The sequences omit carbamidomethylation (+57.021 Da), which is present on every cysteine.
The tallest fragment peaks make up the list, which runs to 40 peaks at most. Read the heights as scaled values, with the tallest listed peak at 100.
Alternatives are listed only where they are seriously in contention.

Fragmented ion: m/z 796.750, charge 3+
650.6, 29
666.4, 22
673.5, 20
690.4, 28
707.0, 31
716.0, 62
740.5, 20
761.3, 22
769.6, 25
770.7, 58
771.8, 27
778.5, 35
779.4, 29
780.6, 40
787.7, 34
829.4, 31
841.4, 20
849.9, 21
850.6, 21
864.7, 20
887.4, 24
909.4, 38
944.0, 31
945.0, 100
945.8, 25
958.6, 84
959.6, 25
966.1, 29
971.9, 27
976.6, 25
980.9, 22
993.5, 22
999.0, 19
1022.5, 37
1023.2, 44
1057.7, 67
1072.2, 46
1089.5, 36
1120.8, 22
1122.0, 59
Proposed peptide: FDIANESAQLNQVEEELIVVK (high)
PTMs: none; Bonds covered: 12 of 20; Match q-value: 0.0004; Protein: ATP synthase subunit delta (atpH, P37811); Observed mass: 2387.228 Da; Order not shown by the fragments: F1-A4, N5-E6, S7-Q9, N11-Q12
Labelled peaks: 650.6 (y11^2) | 666.4 (b12^2) | 690.4 (b6) | 707.0 (y12^2) | 716.0 (b13^2) | 780.6 (b14^2) | 829.4 (y7) | 849.9 (y15^2) | 909.4 (b16^2) | 958.6 (y8) | 959.6 (y8+i) | 966.1 (b17^2) | 971.9 (y17^2) | 976.6 (b9) | 1022.5 (b18^2) | 1057.7 (y9) | 1072.2 (b19^2) | 1089.5 (b10) | 1122.0 (b20^2)

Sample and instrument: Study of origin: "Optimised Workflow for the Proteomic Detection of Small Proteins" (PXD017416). organism=Bacillus subtilis subsp. subtilis str. 168. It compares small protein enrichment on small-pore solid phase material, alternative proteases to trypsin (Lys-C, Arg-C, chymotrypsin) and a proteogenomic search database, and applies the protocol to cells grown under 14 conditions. Recorded for this sample: strain: 168 trp+; material: cells (intracellular proteins); extract: Lys-C digest; method: LTQ Orbitrap Elite, CID. Peptides were generated by digestion with trypsin. MS2 fragmentation method: CID. Fragments were measured at unit resolution, so match them within 0.5 m/z.